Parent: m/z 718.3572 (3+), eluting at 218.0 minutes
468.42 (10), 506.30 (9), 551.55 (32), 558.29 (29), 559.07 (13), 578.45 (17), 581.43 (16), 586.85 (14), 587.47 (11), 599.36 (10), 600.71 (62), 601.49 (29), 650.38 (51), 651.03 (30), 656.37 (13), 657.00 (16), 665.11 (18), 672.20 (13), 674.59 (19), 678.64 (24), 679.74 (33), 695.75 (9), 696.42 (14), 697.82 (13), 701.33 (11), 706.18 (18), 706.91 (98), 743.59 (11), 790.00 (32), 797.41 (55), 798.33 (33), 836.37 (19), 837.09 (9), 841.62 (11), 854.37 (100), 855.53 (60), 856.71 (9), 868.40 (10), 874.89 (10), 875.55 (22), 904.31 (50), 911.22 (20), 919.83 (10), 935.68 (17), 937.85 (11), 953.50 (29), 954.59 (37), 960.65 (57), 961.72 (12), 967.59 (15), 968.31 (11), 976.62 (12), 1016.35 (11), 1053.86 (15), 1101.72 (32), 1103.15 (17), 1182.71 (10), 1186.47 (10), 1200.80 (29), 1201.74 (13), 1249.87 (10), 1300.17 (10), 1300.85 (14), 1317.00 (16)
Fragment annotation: y5 581.43 | y6 696.42 | y7 797.41 | y8 854.37 | y9 953.50 | y12^2+ 657.00 | y17^2+ 919.83 | y18^2+ 976.62 | b6 558.29 | b9 954.59 | b10 1101.72 | b10^2+ 551.55 | b11 1200.80 | b12^2+ 650.38 | b16^2+ 868.40 | b17^2+ 904.31 | b18^2+ 960.65 | y11^2+ or b11^2+ 600.71 | y7 isotope 798.33 | b11 isotope 1201.74
What it could be:
1) NSNAGNPWLFVVGTDYALSK [0.99]
Mods: none; Molecular formula: C98H145N25O30; Calculated monoisotopic mass: 2152.0589 Da; Precursor mass error: -4.2 ppm; Intensity explained: 46%; Cleavages seen: 14 of 19; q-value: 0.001; Order not fixed by the main ion series: N1-S2, A4-N6, P7-W8, S19-K20

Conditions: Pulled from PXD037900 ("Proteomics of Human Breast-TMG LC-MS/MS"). Recorded for this sample: organism: Homo sapiens; material: decellularized breast tissue extracellular matrix; method: nanoLC-MS/MS, LTQ-Orbitrap Elite. Proteolysis: trypsin. Fragmentation mode: CID. Fragments were measured at unit resolution, so match them within 0.5 m/z.